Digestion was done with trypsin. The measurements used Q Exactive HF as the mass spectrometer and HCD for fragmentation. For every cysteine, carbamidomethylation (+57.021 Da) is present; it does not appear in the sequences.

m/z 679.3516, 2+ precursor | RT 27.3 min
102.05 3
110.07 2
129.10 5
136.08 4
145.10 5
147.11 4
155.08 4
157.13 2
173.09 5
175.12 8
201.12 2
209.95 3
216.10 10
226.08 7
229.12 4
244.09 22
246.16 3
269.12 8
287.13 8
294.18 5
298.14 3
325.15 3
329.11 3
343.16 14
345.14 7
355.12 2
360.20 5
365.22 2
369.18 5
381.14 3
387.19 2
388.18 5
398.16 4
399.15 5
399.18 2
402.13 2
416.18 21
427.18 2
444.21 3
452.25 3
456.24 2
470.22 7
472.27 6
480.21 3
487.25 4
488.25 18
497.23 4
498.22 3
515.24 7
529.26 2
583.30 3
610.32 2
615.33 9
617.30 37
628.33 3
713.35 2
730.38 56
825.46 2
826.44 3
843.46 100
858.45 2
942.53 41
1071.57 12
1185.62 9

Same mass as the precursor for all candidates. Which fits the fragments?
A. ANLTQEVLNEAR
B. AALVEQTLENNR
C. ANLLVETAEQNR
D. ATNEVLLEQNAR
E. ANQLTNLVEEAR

D

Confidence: 99%
Explained peaks:
imm(E)	102.05
a2	145.10
b2-H2O	155.08
b2	173.09
y1	175.12
EV-CO internal	201.12
TN internal	216.10
NE-H2O internal	226.08
EV internal	229.12
NE internal	244.09
y2	246.16
b3-H2O	269.12
b3	287.13
NEV-H2O internal	325.15
NEV internal	343.16
TNE internal	345.14
y3	360.20
a4	388.18
b4-H2O	398.16
b4-NH3	399.15
b4	416.18
TNEV internal	444.21
NEVL internal	456.24
a5	487.25
y4	488.25
b5-H2O	497.23
b5-NH3	498.22
b5	515.24
b6-H2O	610.32
y5	617.30
b6	628.33
y6-NH3	713.35
y6	730.38
y7-H2O	825.46
y7-NH3	826.44
y7	843.46
y8	942.53
y9	1071.57
y10	1185.62